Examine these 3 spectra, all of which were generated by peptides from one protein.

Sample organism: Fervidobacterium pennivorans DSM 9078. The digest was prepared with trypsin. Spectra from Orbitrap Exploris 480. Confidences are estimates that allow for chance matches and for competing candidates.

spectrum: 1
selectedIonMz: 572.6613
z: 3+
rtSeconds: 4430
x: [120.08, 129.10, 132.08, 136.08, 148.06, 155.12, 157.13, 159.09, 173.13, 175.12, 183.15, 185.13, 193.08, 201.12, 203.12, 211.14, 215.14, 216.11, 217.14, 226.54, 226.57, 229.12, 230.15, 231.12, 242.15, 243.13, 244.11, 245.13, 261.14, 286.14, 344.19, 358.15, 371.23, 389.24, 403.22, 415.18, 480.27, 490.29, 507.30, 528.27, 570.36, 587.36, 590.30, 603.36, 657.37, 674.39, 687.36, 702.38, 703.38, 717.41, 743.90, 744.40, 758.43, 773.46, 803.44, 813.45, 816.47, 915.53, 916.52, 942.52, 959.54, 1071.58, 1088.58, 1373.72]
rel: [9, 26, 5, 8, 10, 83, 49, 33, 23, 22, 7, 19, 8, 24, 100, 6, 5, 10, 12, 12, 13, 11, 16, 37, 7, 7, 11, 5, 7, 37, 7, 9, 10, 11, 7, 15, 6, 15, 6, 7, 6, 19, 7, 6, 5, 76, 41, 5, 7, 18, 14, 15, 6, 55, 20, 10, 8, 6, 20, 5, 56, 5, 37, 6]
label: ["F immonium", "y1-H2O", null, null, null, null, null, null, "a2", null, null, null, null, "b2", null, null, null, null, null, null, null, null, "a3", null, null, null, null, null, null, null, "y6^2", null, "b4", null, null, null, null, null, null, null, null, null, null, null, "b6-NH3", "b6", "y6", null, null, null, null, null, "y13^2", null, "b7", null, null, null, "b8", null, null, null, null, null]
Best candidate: SLGLRFEIIPSEQVK (99%)
Apparently also in the isolation window: VMLGDIEWVSGQVKR (3+, m/z 572.97): 175.12 y1 | 231.12 b2 | 587.36 y5 | 773.46 y7 | 959.54 y8 | 1088.58 y9

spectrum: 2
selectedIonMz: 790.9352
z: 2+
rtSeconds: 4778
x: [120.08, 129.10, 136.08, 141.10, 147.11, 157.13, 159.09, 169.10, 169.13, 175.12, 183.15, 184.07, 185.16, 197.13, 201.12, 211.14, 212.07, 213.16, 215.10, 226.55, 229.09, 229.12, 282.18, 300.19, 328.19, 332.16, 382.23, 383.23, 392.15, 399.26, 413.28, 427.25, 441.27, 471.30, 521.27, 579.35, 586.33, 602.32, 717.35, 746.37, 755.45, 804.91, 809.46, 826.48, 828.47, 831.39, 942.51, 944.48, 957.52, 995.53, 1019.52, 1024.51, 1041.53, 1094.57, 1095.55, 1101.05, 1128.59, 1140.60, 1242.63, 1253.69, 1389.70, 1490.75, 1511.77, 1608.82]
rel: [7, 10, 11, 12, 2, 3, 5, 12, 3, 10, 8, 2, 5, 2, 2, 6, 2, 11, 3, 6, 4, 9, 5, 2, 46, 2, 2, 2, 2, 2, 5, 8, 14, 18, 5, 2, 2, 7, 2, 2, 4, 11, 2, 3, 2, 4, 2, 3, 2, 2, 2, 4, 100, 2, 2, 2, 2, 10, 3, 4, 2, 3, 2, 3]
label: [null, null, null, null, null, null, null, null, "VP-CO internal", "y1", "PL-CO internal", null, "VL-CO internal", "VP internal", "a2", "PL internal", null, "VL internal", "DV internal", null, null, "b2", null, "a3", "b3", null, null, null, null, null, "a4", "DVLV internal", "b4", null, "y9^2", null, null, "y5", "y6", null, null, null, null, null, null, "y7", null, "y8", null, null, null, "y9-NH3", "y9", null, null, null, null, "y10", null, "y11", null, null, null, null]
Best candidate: IDVLVPLNDNAIER (99%)

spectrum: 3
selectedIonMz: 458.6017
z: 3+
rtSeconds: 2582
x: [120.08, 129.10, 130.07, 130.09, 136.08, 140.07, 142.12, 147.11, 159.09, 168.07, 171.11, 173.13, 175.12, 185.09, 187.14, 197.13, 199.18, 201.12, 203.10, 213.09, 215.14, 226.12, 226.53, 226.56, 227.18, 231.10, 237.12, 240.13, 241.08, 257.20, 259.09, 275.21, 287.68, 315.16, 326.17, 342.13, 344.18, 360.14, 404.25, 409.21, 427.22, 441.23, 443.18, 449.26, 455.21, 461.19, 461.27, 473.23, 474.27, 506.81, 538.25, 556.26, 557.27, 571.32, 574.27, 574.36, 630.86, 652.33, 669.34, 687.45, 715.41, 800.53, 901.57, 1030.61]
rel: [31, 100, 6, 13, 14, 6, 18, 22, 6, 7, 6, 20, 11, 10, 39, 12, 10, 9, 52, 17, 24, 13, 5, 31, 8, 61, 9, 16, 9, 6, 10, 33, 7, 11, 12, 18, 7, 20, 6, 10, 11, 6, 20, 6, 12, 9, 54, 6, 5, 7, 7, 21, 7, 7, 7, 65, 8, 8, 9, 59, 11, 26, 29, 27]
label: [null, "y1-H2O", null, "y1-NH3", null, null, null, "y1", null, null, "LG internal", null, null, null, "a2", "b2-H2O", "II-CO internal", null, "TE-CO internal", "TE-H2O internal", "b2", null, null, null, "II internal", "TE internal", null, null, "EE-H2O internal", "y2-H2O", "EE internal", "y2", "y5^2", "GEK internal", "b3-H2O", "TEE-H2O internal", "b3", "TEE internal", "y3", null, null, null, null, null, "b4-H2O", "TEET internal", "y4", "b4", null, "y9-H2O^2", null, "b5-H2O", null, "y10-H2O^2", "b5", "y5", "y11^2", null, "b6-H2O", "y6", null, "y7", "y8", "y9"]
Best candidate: ITEETIILGEKK (99%)

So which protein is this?
2-oxoacid:acceptor oxidoreductase, alpha subunit (Ferpe_0301, H9UA99).

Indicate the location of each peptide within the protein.
IDVLVPLNDNAIER (70-83), ITEETIILGEKK (88-99), SLGLRFEIIPSEQVK (176-190).

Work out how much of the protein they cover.
Out of 560 residues, 41; that is 7%.